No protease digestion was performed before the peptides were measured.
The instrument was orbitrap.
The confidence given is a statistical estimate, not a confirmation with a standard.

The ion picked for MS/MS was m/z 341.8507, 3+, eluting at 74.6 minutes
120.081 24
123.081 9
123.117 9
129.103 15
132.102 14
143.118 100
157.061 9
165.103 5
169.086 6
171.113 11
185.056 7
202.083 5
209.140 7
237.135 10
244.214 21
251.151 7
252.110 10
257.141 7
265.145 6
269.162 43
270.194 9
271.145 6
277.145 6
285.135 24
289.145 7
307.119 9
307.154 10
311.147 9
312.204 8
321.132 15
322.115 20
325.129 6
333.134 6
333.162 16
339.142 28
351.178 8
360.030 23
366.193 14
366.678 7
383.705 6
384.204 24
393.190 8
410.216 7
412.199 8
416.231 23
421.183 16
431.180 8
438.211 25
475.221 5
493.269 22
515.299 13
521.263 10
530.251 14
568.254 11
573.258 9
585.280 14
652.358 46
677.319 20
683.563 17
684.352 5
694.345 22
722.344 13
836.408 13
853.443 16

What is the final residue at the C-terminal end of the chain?
Leucine or isoleucine [L/I].

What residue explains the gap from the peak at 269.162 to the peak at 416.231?
That is a gap of 147.069, so it matches phenylalanine (F) (residue mass 147.068).

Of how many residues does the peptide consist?
9 amino acid residues.

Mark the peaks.
132.102: y1
269.162: y2
416.231: y3
515.299: y4
652.358: y5
383.705: y6++
171.113: b2
251.151: y2-H2O
836.408: y7-NH3
438.211: b8-NH3++
143.118: a2
321.132: internal SNH-H2O
339.142: internal SNH
351.178: internal NHV
384.204: internal HVF
521.263: internal HVFH
120.081: F immonium

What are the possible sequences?
AVSNHVFHL (confidence 99%)

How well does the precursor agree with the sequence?
The m/z should be 341.8505 in theory, so the error is +0.5 ppm.

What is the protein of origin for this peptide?
Zinc finger MIZ domain-containing protein 1 (ZMIZ1, Q9ULJ6), residues 584 to 592.

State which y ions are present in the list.
y1, y2, y3, y4, y5 and y6.